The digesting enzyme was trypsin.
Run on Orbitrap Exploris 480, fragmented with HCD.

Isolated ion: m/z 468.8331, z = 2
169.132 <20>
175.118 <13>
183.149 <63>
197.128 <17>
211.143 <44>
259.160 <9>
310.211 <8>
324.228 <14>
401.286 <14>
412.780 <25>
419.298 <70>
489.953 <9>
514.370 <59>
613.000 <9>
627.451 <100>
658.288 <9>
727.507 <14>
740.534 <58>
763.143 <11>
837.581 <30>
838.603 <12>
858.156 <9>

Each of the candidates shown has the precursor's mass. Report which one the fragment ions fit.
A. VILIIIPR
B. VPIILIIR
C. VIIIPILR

B
The matched b and y ions number 3 for A, 9 for B and 4 for C.

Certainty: 0.99
Peak labels: 627.45 = y_5, 419.30 = y_7 2+, 183.15 = int(PI-CO), 514.37 = y_4, 740.53 = y_6, 211.14 = int(PI), 837.58 = y_7, 169.13 = a_2, 197.13 = b_2, 401.29 = y_3, 324.23 = int(PII), 175.12 = y_1, 310.21 = b_3